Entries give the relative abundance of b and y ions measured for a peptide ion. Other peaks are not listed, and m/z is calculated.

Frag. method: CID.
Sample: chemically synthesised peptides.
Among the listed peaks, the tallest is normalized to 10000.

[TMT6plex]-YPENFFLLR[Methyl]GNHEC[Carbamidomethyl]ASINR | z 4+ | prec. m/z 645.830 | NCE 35
- 720.346;10000 y(6)+
- 850.936;10000 y(14)++
- 866.462;9902 b(12)++
- 797.933;7700 b(11)++
- 620.991;7402 b(13)+++
- 560.315;5698 y(5)+
- 777.402;5698 y(13)++
- 764.719;4800 b(17)+++
- 489.278;4299 y(4)+
- 577.977;4299 b(12)+++
- 733.372;4199 b(4)+
- 619.329;3799 b(3)+
- 664.318;3799 y(11)++
- 880.440;2300 b(5)+
- 567.627;2200 y(14)+++
- 698.014;2100 b(15)+++
- 393.234;1801 b(1)+
- 924.470;1700 y(15)++
- 712.400;1500 b(9)++
- 849.388;1500 y(7)+
- 402.246;1400 y(3)+
- 654.664;1400 y(16)+++
- 289.162;1100 y(2)+
- 480.909;1000 y(12)+++
- 579.259;1000 y(10)++
- 727.025;800 b(16)+++
- 802.734;700 b(18)+++
- 981.492;700 y(16)++
- 1027.509;700 b(6)+
- 360.677;600 y(6)++
- 425.198;600 y(7)++
- 490.286;600 b(2)+
- 493.727;600 y(8)++
- 550.749;600 y(9)++
- 674.335;600 b(14)+++
- 740.911;500 b(10)++
- 245.143;300 y(4)++
- 518.604;300 y(13)+++
- 175.119;200 y(1)+
- 329.487;200 y(8)+++
- 386.509;200 y(10)+++
- 443.214;200 y(11)+++
- 930.983;200 b(13)++
- 986.447;200 y(8)+
- 1046.013;200 y(17)++
- 1046.517;200 b(15)++
- 1140.593;200 b(7)+
- 280.661;100 y(5)++
- 367.502;100 y(9)+++
- 1010.999;100 b(14)++
- 1100.490;100 y(9)+

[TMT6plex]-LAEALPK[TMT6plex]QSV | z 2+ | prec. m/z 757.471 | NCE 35
- 787.488;10000 y(5)+
- 727.455;7202 b(5)+
- 698.932;6899 b(9)++
- 614.371;4299 b(4)+
- 655.416;4299 b(8)++
- 543.334;3601 b(3)+
- 1171.688;3301 y(9)+
- 971.609;2900 y(7)+
- 343.254;2500 b(1)+
- 414.291;1899 b(2)+
- 591.387;1700 b(7)++
- 900.572;1700 y(6)+
- 1100.651;1700 y(8)+
- 586.348;600 y(9)++
- 690.435;600 y(4)+
- 824.508;200 b(6)+
- 1181.766;200 b(7)+

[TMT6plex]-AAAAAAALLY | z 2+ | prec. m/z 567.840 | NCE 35
- 840.514;10000 b(8)+
- 727.430;5715 b(7)+
- 295.165;4285 y(2)+

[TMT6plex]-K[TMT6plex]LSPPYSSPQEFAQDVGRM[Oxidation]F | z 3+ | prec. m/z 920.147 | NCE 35
- 836.969;10000 b(11)++
- 1067.565;9355 b(15)++
- 787.544;5806 b(3)+
- 659.892;4839 b(8)++
- 986.449;3872 y(17)++
- 625.313;3547 y(5)+
- 1318.777;3225 b(8)+
- 572.860;2903 b(6)++
- 772.448;2903 b(10)++
- 946.022;2903 b(13)++
- 616.376;2581 b(7)++
- 1440.658;2581 y(12)+
- 720.832;2258 y(12)++
- 939.435;1936 y(8)+
- 1010.051;1936 b(14)++
- 1086.504;1936 y(9)+
- 1117.099;1936 b(16)++
- 740.340;1613 y(6)+
- 868.398;1613 y(7)+
- 394.276;1290 b(3)++
- 526.244;1290 y(4)+
- 700.512;1290 b(2)+
- 889.396;1290 y(15)++
- 1144.713;1290 b(6)+
- 1145.610;1290 b(17)++
- 1215.546;1290 y(10)+
- 1231.745;1290 b(7)+
- 587.428;968 b(1)+
- 1223.660;968 b(18)++
- 672.306;645 y(11)++
- 764.348;645 y(13)++
- 910.503;645 b(12)++
- 1527.690;645 y(13)+
- 350.760;323 b(2)++
- 1614.722;323 y(14)+

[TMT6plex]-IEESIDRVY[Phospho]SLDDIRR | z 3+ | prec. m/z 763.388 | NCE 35
- 865.416;10000 b(12)++
- 922.929;9302 b(13)++
- 559.331;4299 y(4)+
- 744.354;4199 y(11)++
- 916.482;2900 b(6)+
- 444.304;2600 y(3)+
- 1057.522;2500 b(15)++
- 751.360;2100 b(10)++
- 874.474;2100 y(7)+
- 686.840;1400 y(10)++
- 601.339;1100 b(3)+
- 674.358;900 y(5)+
- 472.297;700 b(2)+
- 586.330;700 b(8)++
- 707.844;600 b(9)++
- 688.371;500 b(4)+
- 343.254;400 b(1)+
- 787.442;400 y(6)+
- 844.412;400 y(13)++
- 973.454;400 y(15)++
- 979.471;400 b(14)++
- 801.456;300 b(5)+
- 280.169;200 y(4)++
- 536.795;200 b(7)++
- 608.790;200 y(9)++
- 807.903;200 b(11)++
- 908.933;200 y(14)++
- 1216.572;200 y(9)+